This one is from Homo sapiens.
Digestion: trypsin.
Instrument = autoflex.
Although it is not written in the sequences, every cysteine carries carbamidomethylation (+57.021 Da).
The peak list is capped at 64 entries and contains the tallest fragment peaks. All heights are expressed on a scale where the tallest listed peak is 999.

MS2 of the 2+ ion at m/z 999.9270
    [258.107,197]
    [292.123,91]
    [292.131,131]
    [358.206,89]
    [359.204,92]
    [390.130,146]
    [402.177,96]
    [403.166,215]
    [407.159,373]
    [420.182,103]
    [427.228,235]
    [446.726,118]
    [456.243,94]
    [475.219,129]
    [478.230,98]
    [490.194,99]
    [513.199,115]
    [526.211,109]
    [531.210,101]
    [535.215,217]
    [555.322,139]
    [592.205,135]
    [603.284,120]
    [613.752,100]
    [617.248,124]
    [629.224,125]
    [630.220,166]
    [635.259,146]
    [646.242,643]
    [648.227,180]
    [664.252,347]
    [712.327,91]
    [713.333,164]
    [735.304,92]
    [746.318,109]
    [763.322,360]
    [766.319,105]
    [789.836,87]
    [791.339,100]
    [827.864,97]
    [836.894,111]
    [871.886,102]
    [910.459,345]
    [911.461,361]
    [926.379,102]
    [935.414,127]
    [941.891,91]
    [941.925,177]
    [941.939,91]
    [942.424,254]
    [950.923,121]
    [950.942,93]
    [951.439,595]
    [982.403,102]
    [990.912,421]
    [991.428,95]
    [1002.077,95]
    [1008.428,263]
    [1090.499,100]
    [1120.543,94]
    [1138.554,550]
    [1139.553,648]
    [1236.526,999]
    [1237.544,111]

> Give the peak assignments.
- y3, 358.206
- y8, 1008.428
- y10, 1236.526
- y13++, 789.836
- y15++, 935.414
- b2, 258.107
- b5, 664.252
- b6, 763.322
- b8, 991.428
- y4-H3PO4, 427.228
- y5-H3PO4, 555.322
- y8-H3PO4, 910.459
- y10-H3PO4, 1138.554
- b3-H2O, 403.166
- b4-H2O, 531.210
- b5-H2O, 646.242
- prec-H3PO4++, 950.942
- prec-H2O++, 990.912
- int QYQ, 420.182
- int QYQD, 535.215
- int PMPEEK, 712.327
- y8-H3PO4 M+1, 911.461
- y10-H3PO4 M+1, 1139.553

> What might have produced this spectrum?
EQYQDVPMPEEKS(ph)NPK
Chance of being right: 99%